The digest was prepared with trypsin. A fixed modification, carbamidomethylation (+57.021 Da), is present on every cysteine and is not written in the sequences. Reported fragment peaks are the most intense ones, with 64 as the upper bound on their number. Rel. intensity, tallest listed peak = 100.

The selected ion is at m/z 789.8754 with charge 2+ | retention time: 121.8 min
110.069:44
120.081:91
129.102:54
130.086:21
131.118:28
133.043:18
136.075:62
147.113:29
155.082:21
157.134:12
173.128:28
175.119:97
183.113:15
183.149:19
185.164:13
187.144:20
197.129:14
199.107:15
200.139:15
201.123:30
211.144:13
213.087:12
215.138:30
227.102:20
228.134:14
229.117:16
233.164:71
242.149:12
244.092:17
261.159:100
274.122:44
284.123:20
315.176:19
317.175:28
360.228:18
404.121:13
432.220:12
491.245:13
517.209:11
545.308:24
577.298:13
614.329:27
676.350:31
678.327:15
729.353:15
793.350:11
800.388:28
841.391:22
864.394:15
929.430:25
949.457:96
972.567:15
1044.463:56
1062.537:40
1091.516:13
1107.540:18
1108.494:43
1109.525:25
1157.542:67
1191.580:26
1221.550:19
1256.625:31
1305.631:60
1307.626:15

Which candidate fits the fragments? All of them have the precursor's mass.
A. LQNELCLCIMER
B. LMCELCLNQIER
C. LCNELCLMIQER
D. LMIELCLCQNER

Option C. Matched b and y ions by option: 2 for A, 2 for B, 10 for C and 2 for D.

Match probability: 0.99
Assigned peaks: y(1) (175.119), y(7) (949.457), y(10) (1305.631), b(2) (274.122), y(8) (1062.537), y(5) (676.350), y(9) (1191.580), y(4) (545.308), imm(C(cam)) (133.043), int. CNE (404.121), y(3) (432.220), b(4) (517.209)